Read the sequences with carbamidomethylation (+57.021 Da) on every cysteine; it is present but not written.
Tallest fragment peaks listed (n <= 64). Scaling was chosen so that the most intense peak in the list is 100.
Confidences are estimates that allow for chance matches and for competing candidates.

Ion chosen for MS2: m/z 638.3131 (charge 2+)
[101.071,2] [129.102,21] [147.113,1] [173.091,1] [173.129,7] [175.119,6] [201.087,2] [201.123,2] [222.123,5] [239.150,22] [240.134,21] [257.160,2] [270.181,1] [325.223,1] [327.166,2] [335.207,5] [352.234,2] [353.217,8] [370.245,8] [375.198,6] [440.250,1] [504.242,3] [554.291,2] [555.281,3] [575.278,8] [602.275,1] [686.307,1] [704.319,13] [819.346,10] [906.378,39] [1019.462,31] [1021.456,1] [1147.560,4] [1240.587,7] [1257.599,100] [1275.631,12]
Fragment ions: 101.071 a1, 173.091 int(EA-CO), 173.129 int(IS-CO), 175.119 y1, 201.087 int(EA), 201.123 int(IS), 239.150 b2-H2O, 240.134 b2-NH3, 257.160 b2, 352.234 b3-H2O, 353.217 b3-NH3, 370.245 b3, 375.198 y3, 440.250 b4-NH3, 504.242 y4, 554.291 b5-H2O, 555.281 b5-NH3, 575.278 y5, 686.307 y6-H2O, 704.319 y6, 819.346 y7, 906.378 y8, 1019.462 y9, 1147.560 y10
Top hit: QKISDEAEAER 0.99
Modified residues: none
Chemical formula: C51H86N16O22
Calculated mass: 1274.6103 Da
Share of listed intensity explained: 56%
Bond coverage: 9 of 10
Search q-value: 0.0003
Neutral mass: 1274.612 Da
Order not fixed by the main ion series: A9-E10

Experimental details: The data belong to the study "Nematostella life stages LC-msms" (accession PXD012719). Source species: Nematostella vectensis. The proteins had been digested by trypsin. Analysis was carried out on Q Exactive. Fragment peaks have been charge-reduced to 1+ wherever their charge could be determined.